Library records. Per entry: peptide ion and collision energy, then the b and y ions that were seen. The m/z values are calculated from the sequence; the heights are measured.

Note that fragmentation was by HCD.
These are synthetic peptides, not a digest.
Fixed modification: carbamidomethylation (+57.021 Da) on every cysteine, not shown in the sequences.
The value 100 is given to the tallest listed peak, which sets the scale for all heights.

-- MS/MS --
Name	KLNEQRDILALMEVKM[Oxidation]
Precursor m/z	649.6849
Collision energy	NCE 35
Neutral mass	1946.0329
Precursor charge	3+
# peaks
166.053 ... 77% y_1
242.186 ... 10% b_2
294.148 ... 87% y_2
356.229 ... 3% b_3
393.217 ... 32% y_3
442.733 ... 53% b_7++
485.272 ... 23% b_4
499.275 ... 26% b_8++
522.259 ... 11% y_4
555.817 ... 37% b_9++
591.336 ... 100% b_10++
613.330 ... 3% b_5
647.878 ... 82% b_11++
653.300 ... 18% y_5
713.398 ... 23% b_12++
731.891 ... 3% y_12++
766.384 ... 11% y_6
777.919 ... 37% b_13++
827.453 ... 6% b_14++
837.421 ... 9% y_7
853.434 ... 9% y_14++
884.458 ... 9% b_7
909.976 ... 6% y_15++
950.505 ... 2% y_8
997.543 ... 7% b_8
1110.627 ... 8% b_9
1181.664 ... 13% b_10
1294.748 ... 10% b_11
1425.788 ... 2% b_12

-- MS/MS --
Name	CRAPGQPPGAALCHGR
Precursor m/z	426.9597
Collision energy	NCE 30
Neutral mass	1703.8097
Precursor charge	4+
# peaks
159.073 ... 3% b_2++
175.119 ... 12% y_1
232.140 ... 3% y_2
271.629 ... 14% b_5++
313.492 ... 9% y_9+++
317.139 ... 9% b_2
321.661 ... 11% y_5++
335.658 ... 12% b_6++
345.843 ... 40% y_10+++
369.199 ... 13% y_3
384.185 ... 4% b_7++
388.176 ... 35% b_3
392.698 ... 4% y_7++
421.208 ... 14% y_8++
469.735 ... 100% y_9++
518.261 ... 72% y_10++
529.230 ... 22% y_4
542.250 ... 43% b_5
642.314 ... 41% y_5
670.309 ... 65% b_6
713.351 ... 16% y_6
784.388 ... 5% y_7
841.410 ... 27% y_8
938.463 ... 21% y_9

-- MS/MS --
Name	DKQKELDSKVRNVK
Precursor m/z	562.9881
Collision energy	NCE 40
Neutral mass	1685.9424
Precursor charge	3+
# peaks
147.113 ... 83% y_1
244.129 ... 42% b_2
246.181 ... 8% y_2
360.224 ... 11% y_3
372.188 ... 33% b_3
415.764 ... 100% y_7++
516.325 ... 25% y_4
529.819 ... 27% y_9++
594.341 ... 42% y_10++
615.394 ... 85% y_5
629.325 ... 10% b_5
658.388 ... 67% y_11++
722.418 ... 32% y_12++
742.409 ... 11% b_6
743.489 ... 15% y_6
830.521 ... 68% y_7
857.436 ... 17% b_7
945.548 ... 40% y_8
1058.632 ... 22% y_9
1187.674 ... 23% y_10